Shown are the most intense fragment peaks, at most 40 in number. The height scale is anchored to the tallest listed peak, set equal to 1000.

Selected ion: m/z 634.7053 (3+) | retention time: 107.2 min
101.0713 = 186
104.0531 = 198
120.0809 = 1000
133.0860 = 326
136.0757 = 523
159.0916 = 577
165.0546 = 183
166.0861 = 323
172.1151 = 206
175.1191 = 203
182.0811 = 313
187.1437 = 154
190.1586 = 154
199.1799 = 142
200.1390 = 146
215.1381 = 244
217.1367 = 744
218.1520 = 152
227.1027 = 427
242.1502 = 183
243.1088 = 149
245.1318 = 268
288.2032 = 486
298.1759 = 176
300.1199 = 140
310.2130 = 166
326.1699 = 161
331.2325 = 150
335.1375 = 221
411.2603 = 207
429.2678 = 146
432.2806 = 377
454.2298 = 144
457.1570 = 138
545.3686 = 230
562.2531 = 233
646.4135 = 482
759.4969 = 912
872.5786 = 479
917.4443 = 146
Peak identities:
101.0713  imm. Q
104.0531  imm. M
200.1390  y2-H2O+
217.1367  a2+
218.1520  y2+
245.1318  b2+
331.2325  y3+
429.2678  int. LTIT
432.2806  y4+
545.3686  y5+
562.2531  b5+
646.4135  y6+
759.4969  y7+
872.5786  y8+
917.4443  b8+
ID: MLSTEIQNLILTITLAK
Confidence: 99%
Modified residues: none
Theoretical neutral mass: 1901.0907 Da
Share of listed intensity explained: 41%
Cleavages seen: 10 of 16
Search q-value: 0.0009
Measured neutral mass: 1901.094 Da

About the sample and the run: The sample under study is from Drosophila melanogaster. Peptides were produced with trypsin as the protease. Instrument = Q Exactive; fragmentation = HCD.